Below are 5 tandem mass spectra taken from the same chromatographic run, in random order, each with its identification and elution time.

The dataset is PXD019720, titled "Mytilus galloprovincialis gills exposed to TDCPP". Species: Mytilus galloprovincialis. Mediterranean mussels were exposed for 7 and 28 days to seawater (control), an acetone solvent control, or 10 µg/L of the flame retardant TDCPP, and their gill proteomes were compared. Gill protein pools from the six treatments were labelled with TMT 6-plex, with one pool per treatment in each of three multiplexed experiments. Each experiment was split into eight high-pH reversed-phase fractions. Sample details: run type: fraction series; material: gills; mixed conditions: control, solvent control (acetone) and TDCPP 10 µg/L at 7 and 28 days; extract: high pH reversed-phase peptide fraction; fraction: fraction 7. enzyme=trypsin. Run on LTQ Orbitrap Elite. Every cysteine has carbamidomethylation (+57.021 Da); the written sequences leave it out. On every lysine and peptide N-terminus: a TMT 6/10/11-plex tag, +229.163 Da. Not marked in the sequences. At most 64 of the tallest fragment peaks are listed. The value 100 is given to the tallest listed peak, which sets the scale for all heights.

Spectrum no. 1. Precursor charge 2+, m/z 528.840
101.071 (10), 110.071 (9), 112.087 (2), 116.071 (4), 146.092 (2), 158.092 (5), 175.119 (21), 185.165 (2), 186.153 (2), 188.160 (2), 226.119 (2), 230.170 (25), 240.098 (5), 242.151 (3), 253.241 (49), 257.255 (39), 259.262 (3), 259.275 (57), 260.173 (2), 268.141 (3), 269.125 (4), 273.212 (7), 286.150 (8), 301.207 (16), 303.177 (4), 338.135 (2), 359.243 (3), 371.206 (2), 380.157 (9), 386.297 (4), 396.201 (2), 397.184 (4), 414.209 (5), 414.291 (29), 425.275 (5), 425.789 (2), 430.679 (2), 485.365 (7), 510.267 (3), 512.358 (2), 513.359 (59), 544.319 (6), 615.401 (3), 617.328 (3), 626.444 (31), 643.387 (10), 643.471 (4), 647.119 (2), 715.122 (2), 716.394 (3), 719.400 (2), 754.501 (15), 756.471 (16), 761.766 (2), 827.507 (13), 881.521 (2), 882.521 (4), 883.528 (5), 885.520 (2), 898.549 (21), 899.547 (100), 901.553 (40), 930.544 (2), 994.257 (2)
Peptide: ALVIQQR
Assignment confidence: 99%
What each peak is: 101.07 (Imm-Q); 112.09 (Imm-R-NH3); 158.09 (y1-NH3); 175.12 (y1); 230.17 (whole tag); 273.21 (a1); 286.15 (y2-NH3); 301.21 (b1); 303.18 (y2); 386.30 (a2); 414.21 (y3-NH3); 414.29 (b2); 485.37 (a3); 513.36 (b3); 544.32 (y4); 626.44 (b4); 643.39 (y5); 754.50 (b5); 756.47 (y6)
RT: 72.9 min

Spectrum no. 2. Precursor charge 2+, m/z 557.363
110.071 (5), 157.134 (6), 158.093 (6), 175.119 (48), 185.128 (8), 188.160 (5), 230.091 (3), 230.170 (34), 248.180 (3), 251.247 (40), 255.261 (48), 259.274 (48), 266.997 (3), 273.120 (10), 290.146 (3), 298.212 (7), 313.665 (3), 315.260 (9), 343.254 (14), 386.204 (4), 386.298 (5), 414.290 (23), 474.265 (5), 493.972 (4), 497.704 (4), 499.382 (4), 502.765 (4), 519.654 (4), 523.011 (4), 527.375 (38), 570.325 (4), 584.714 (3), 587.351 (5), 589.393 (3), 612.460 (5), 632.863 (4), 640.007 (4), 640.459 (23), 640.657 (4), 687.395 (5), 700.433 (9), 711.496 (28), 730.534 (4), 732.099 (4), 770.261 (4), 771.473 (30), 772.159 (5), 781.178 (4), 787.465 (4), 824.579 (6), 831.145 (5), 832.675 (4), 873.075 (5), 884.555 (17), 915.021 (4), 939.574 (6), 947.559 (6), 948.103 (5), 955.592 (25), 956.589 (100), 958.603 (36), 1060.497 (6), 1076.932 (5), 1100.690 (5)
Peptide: LALLALDR
Assignment confidence: 99%
What each peak is: 158.09 (y1-NH3); 175.12 (y1); 230.17 (whole tag); 273.12 (y2-NH3); 290.15 (y2); 298.21 (internal-ALL); 315.26 (a1); 343.25 (b1); 386.20 (y3-NH3); 386.30 (a2); 414.29 (b2); 474.27 (y4); 499.38 (a3); 527.38 (b3); 570.33 (y5-NH3); 587.35 (y5); 612.46 (a4); 640.46 (b4); 700.43 (y6); 711.50 (b5); 771.47 (y7); 824.58 (b6)
RT: 153.8 min

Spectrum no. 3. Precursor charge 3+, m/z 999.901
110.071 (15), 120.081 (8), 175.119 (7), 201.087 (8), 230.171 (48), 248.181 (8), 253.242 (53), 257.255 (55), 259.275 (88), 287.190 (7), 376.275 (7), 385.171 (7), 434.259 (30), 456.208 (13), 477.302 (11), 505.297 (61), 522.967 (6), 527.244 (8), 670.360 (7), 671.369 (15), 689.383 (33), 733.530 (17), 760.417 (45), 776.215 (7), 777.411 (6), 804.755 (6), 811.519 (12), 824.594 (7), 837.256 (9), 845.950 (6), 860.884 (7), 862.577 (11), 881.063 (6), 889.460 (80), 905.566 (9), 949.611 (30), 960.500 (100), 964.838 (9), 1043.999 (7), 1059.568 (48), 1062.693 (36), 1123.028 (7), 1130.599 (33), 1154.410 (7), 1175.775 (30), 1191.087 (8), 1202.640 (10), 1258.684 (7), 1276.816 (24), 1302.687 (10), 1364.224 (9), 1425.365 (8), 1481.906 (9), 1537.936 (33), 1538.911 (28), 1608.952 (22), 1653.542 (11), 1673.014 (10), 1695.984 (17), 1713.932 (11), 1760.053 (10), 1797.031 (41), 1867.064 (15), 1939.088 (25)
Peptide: GFAPSAEAVAATSAGGFTILSEKK
Assignment confidence: 99%
What each peak is: 120.08 (Imm-F); 201.09 (internal-AE); 230.17 (whole tag); 287.19 (b1); 376.28 (y1); 385.17 (internal-PSAE); 434.26 (b2); 456.21 (internal-PSAEA); 477.30 (a3); 505.30 (b3); 671.37 (b5-H2O); 689.38 (b5); 733.53 (y2); 760.42 (b6); 862.58 (y3); 889.46 (b7); 949.61 (y4); 960.50 (b8); 1059.57 (b9); 1062.69 (y5); 1130.60 (b10); 1175.78 (y6); 1276.82 (y7); 1302.69 (b12); 1537.94 (y10); 1608.95 (y11); 1695.98 (y12); 1797.03 (y13)
RT: 172.1 min

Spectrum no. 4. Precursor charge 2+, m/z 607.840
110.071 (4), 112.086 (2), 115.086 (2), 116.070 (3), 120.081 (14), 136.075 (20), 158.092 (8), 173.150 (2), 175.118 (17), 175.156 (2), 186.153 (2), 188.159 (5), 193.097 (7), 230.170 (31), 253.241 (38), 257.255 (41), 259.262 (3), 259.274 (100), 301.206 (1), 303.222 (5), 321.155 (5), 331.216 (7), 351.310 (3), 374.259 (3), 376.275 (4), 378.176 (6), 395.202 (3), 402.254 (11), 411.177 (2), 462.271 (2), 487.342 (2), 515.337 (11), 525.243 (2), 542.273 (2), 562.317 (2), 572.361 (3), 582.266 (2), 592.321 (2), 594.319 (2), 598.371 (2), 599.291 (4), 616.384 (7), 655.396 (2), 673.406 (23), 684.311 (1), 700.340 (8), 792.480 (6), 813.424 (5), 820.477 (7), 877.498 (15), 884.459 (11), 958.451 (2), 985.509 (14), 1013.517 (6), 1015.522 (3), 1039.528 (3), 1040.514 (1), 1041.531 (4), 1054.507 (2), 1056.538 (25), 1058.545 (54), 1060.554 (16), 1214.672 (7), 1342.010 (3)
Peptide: TALTGFGYR
Assignment confidence: 99%
What each peak is: 112.09 (Imm-R-NH3); 120.08 (Imm-F); 136.08 (Imm-Y); 158.09 (y1-NH3); 175.12 (y1); 230.17 (whole tag); 303.22 (a1); 321.16 (y2-NH3); 331.22 (b1); 374.26 (a2); 378.18 (y3-NH3); 395.20 (y3); 402.25 (b2); 487.34 (a3); 515.34 (b3); 525.24 (y4-NH3); 542.27 (y4); 582.27 (y5-NH3); 598.37 (b4-H2O); 599.29 (y5); 616.38 (b4); 655.40 (b5-H2O); 673.41 (b5); 700.34 (y6); 792.48 (a6); 813.42 (y7); 820.48 (b6); 877.50 (b7); 884.46 (y8); 1214.67 (p)
RT: 107.1 min

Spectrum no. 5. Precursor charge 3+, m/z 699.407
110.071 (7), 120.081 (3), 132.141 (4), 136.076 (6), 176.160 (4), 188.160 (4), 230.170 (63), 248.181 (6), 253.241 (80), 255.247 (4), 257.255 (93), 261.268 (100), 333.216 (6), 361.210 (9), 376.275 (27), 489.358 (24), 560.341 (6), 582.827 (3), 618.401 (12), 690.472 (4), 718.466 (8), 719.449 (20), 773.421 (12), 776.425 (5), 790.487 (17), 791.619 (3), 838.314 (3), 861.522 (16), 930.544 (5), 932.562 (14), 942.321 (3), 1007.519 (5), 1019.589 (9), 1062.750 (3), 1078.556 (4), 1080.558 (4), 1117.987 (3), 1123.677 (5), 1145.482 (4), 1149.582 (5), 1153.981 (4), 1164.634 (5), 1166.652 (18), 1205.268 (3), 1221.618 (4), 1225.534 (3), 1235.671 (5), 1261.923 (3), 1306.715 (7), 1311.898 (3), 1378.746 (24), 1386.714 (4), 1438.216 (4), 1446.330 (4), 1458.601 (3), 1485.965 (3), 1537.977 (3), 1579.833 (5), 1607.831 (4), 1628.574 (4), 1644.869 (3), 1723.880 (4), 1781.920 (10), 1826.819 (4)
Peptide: MKPDFSAAATELK
Assignment confidence: 99%
What each peak is: 120.08 (Imm-F); 230.17 (whole tag); 333.22 (a1); 361.21 (b1); 376.28 (y1); 489.36 (y2); 582.83 (b6²⁺); 618.40 (y3); 690.47 (a2); 718.47 (b2); 719.45 (y4); 790.49 (y5); 861.52 (y6); 930.54 (b4); 932.56 (y7); 1019.59 (y8); 1164.63 (b6); 1166.65 (y9); 1235.67 (b7); 1306.72 (b8); 1378.75 (y11); 1607.83 (b11)
RT: 130.2 min